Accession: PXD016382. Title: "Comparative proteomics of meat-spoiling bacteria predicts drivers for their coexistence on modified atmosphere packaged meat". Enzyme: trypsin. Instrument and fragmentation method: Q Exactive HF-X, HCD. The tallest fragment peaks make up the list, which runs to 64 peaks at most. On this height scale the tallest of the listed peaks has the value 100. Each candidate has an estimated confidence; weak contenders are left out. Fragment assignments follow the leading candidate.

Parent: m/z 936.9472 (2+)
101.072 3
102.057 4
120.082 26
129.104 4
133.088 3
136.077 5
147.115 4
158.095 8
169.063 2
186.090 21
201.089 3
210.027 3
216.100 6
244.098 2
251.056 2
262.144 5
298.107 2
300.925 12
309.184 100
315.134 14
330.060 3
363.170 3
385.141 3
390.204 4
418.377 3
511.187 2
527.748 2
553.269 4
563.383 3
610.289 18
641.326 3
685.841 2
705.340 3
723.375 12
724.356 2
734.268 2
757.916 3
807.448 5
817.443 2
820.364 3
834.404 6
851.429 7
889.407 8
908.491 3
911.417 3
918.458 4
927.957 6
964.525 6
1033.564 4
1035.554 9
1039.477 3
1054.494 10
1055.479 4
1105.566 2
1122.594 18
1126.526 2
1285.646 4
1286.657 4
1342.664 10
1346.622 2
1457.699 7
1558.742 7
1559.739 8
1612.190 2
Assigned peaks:
* 147.12 = y1
* 262.14 = y2
* 390.20 = y3
* 553.27 = y4
* 610.29 = y5
* 723.38 = y6
* 851.43 = y7
* 964.53 = y8
* 1035.55 = y9
* 1122.59 = y10
* 1285.65 = y11
* 1342.66 = y12
* 1457.70 = y13
* 1558.74 = y14
* 186.09 = b2
* 315.13 = b3
* 129.10 = y1-H2O
* 834.40 = y7-NH3
* 1105.57 = y10-NH3
* 169.06 = b2-NH3
* 298.11 = b3-NH3
* 734.27 = b7-NH3
* 158.10 = a2
* 927.96 = prec-H2O²⁺
* 101.07 = imm(Q)
* 102.06 = imm(E)
* 136.08 = imm(Y)
* 1286.66 = y11 isotope
* 1559.74 = y14 isotope
Likeliest peptide: NAETDGYSALQLGYQDK
Match confidence: almost certain, 99%
Molecular formula: C80H121N21O31
Calculated monoisotopic mass: 1871.8537 Da
Precursor mass error: +13.9 ppm
Intensity explained: 45%
Neutral mass: 1871.880 Da